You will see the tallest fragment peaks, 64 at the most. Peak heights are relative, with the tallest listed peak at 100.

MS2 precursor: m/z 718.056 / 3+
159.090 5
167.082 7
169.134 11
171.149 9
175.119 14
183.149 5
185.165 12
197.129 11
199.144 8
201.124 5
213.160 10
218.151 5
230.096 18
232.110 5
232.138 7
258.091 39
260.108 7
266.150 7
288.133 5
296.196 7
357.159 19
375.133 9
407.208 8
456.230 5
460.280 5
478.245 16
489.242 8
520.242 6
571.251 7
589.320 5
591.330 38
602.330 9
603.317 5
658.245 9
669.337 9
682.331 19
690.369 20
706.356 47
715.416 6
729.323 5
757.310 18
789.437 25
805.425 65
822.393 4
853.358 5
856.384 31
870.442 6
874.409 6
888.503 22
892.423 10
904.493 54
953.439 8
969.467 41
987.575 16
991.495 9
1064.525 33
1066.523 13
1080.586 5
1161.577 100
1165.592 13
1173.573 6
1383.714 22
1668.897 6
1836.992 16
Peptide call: FDEHEVVLPVVVVTELEAK (0.99)
Modifications: none
Calculated mass: 2151.1463 Da
Intensity explained: 25%
Protein match: PhoH-like protein (ybeZ1, A0ABY3Z0P5)
Observed mass: 2151.146 Da
Identified fragments: 201.12 = y2-NH3, 218.15 = y2, 296.20 = PVV internal, 460.28 = y4, 589.32 = y5, 658.25 = b5, 690.37 = y6, 729.32 = a6, 757.31 = b6, 789.44 = y7, 856.38 = b7, 888.50 = y8, 969.47 = b8, 987.58 = y9, 1066.52 = b9, 1165.59 = b10

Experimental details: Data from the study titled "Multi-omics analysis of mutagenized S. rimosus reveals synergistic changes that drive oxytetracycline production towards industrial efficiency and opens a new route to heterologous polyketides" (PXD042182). Species: Streptomyces rimosus subsp. rimosus. Sample details: material: cells. Peptides were produced with trypsin as the protease. The mass spectrometer was Q Exactive HF. Note that fragments of known charge are reported as if singly charged.